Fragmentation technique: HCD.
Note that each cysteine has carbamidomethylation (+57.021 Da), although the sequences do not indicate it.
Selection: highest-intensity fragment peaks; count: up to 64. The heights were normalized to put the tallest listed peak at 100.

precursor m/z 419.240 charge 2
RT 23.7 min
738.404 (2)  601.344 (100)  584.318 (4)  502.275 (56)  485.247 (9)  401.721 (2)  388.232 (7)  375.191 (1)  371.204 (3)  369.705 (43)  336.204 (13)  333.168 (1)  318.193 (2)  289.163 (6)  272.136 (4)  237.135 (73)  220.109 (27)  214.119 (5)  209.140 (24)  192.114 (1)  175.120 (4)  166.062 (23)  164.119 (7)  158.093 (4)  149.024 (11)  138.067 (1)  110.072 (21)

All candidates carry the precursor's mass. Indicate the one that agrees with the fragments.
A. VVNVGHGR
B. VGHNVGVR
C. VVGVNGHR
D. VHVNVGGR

The answer is D.

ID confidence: high
Interpreted peaks:
- 110.07: imm(H)
- 158.09: y1-NH3
- 175.12: y1
- 209.14: a2
- 214.12: internal VN
- 237.14: b2
- 272.14: y3-NH3
- 289.16: y3
- 318.19: b3-H2O
- 336.20: b3
- 369.71: y7++
- 371.20: y4-NH3
- 388.23: y4
- 485.25: y5-NH3
- 502.28: y5
- 584.32: y6-NH3
- 601.34: y6
- 738.40: y7